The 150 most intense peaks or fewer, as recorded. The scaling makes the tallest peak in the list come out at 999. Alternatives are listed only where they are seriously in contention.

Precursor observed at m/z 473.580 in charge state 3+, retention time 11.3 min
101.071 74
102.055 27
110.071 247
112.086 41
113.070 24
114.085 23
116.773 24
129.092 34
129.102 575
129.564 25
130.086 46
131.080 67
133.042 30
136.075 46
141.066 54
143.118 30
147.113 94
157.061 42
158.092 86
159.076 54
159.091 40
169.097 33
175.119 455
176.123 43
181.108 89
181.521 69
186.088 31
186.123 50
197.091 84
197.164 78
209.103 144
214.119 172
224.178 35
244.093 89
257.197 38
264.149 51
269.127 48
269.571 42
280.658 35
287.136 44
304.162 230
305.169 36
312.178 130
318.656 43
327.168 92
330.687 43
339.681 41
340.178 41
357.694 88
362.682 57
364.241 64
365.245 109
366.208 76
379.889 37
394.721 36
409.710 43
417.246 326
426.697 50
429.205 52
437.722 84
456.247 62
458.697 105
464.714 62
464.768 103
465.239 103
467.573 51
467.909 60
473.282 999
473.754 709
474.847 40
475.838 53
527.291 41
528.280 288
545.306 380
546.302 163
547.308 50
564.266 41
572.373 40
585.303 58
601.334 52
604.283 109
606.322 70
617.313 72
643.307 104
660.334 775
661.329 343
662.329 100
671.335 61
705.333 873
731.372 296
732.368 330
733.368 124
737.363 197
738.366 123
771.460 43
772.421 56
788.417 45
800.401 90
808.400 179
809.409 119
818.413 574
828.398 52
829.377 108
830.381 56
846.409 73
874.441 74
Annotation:
175.12  y1 +R
304.16  y2 +E
417.25  y3 +I
545.31  y4 +Q
660.33  y5 +D
731.37  y6 +A
818.41  y7 +S
409.71  y7 2+
257.20  b2 +KK
129.10  b2 2+
601.33  b5 +TDQ
874.44  b8 +SAD
437.72  b8 2+
158.09  y1-NH3
287.14  y2-NH3
527.29  y4-H2O
528.28  y4-NH3
264.15  y4-H2O 2+
643.31  y5-NH3
800.40  y7-H2O
456.25  b4-NH3
671.34  b6-NH3
429.21  b8-NH3 2+
467.57  p-H2O 3+
467.91  p-NH3 3+
131.08  internal SA-CO
141.07  internal SA-H2O
159.08  internal SA
244.09  internal DQ
101.07  immonium Q
102.06  immonium E
112.09  immonium R-NH3
176.12  y1 iso1
Candidate: KKTDQSADQIER
Chance of being right: 0.99
Mods: none
Calculated monoisotopic mass: 1417.7161 Da
Cleavages seen: 8 of 11
Protein match: Small nuclear ribonucleoprotein polypeptide A', putative (TGME49_229210, A0A125YG92)
Position in protein: 195-206
Taxon: Toxoplasma gondii
Neutral mass: 1417.718 Da
Order not shown by the fragments: T3-Q5

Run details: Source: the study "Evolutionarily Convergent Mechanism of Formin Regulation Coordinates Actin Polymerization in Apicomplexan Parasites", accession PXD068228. Source species: Toxoplasma gondii ME49. Experimental condition: strain: ME49; extract: in-gel tryptic digest. Protease used: trypsin. Acquisition instrument: Orbitrap Eclipse.